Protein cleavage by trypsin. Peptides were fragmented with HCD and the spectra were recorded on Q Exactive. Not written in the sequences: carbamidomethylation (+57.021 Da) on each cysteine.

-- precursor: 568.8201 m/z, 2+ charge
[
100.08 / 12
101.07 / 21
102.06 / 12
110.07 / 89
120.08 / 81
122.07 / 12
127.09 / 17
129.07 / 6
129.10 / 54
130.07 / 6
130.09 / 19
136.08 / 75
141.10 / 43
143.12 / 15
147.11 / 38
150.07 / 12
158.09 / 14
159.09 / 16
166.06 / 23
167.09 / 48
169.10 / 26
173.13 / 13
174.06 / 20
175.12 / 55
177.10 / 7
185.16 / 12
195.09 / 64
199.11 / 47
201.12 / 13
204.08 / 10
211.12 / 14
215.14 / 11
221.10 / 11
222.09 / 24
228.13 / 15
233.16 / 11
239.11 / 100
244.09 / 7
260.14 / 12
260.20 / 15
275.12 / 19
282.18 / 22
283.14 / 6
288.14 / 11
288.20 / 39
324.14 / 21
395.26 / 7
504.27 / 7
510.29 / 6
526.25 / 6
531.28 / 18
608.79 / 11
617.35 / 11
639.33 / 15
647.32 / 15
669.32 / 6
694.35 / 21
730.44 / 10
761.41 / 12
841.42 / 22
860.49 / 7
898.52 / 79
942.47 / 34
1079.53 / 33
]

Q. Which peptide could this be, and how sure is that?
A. THPALIDELK
Estimated probability: 99%
Lower-ranked matches: -

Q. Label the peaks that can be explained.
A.
- y1, 147.11
- y2, 260.20
- y4, 504.27
- y5, 617.35
- y6, 730.44
- y8, 898.52
- b2, 239.11
- y1-H2O, 129.10
- y1-NH3, 130.09
- b2-H2O, 221.10
- a2, 211.12
- internal PAL, 282.18
- internal PALI, 395.26
- internal PALID, 510.29
- internal PALIDE, 639.33
- immonium E, 102.06
- immonium H, 110.07